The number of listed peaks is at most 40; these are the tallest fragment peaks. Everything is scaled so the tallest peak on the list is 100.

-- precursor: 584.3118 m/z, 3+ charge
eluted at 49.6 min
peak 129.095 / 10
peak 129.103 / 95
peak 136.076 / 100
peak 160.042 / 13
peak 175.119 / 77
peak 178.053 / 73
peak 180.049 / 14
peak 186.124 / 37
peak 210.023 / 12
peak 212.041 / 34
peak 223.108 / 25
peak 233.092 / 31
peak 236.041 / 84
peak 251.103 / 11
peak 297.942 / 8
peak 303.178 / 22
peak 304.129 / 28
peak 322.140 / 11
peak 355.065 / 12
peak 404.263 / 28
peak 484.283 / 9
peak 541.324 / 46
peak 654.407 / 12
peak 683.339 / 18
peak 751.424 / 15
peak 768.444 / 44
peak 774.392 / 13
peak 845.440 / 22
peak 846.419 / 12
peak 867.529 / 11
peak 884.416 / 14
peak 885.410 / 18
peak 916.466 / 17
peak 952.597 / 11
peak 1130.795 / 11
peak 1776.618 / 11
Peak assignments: [(175.119, "y(1)"), (404.263, "y(3)"), (541.324, "y(4)"), (654.407, "y(5)"), (683.339, "b(7)"), (751.424, "y(6)-NH3"), (768.444, "y(6)"), (884.416, "b(9)")]
Peptide: [-17.0265]-QSGKGELSNVNLHTKR [very likely, 90%]
Molecular formula: C73H123N25O25 | Theoretical neutral mass: 1749.9122 Da | Explained intensity: 25% | Bonds covered: 7 of 15 | Species: Leishmania tarentolae | Measured neutral mass: 1749.914 Da | Order not shown by the fragments: Q1-L7, S8-N9, T14-K15

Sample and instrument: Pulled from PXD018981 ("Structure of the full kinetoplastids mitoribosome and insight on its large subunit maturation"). The study's record names Leishmania tarentolae and Trypanosoma cruzi cruzi. enzyme=trypsin. Acquisition: HCD on Q Exactive.